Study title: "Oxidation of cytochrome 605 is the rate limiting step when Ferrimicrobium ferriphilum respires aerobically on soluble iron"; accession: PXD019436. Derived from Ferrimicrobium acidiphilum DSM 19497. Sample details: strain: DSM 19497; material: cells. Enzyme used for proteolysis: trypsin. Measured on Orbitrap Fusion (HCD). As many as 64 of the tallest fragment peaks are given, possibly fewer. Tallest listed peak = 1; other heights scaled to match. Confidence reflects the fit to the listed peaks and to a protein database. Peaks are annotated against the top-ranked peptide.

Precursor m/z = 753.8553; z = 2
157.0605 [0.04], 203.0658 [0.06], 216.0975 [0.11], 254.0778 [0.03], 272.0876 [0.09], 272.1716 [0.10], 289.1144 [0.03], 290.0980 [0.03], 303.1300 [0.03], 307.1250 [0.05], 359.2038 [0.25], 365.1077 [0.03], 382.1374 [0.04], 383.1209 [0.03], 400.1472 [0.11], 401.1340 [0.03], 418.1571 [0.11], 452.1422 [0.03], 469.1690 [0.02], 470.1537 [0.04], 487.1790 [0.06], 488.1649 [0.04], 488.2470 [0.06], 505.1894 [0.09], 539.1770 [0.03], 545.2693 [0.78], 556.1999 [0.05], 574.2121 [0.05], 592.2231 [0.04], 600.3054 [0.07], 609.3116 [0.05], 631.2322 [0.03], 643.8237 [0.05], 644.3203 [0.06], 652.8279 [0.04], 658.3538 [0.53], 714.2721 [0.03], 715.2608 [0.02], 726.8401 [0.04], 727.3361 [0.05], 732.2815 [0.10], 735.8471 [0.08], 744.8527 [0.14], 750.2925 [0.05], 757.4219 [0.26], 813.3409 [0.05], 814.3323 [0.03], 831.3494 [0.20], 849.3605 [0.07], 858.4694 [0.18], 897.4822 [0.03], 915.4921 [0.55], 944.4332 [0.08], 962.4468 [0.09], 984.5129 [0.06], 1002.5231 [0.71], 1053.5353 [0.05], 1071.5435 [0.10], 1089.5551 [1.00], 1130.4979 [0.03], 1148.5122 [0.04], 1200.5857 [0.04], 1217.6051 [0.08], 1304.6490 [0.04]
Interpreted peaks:
y2: 272.1716
y3: 359.2038
y4: 488.2470
y5: 545.2693
y6: 658.3538
y7: 757.4219
y8: 858.4694
y9: 915.4921
y10: 1002.5231
y11: 1089.5551
y12: 1217.6051
y12 2+: 609.3116
y13: 1304.6490
y13 2+: 652.8279
b2: 203.0658
b3: 290.0980
b4: 418.1571
b5: 505.1894
b6: 592.2231
b8: 750.2925
b9: 849.3605
b10: 962.4468
b12: 1148.5122
y9-H2O: 897.4822
y10-H2O: 984.5129
y11-H2O: 1071.5435
y12-NH3: 1200.5857
y12-H2O 2+: 600.3054
y13-H2O 2+: 643.8237
y13-NH3 2+: 644.3203
b3-H2O: 272.0876
b4-H2O: 400.1472
b4-NH3: 401.1340
b5-H2O: 487.1790
b5-NH3: 488.1649
b6-H2O: 574.2121
b7-H2O: 631.2322
b8-H2O: 732.2815
b9-H2O: 831.3494
b10-H2O: 944.4332
b12-H2O: 1130.4979
prec-H2O 2+: 744.8527
int SQ: 216.0975
int SSQ: 303.1300
What it could be:
* N[Deamidated]SSQSSGTVIGESPR [99%]
PTMs: deamidation on N1
Mass error: +0.2 ppm
Share of listed intensity explained: 90%
Bond coverage: 12 of 14
From protein: non-specific serine/threonine protein kinase (pknB1, A0A0D8FTE6)
Position in protein: 403-417
Precursor neutral mass: 1505.696 Da
Residues the ladder does not order: N1-S2, P14-R15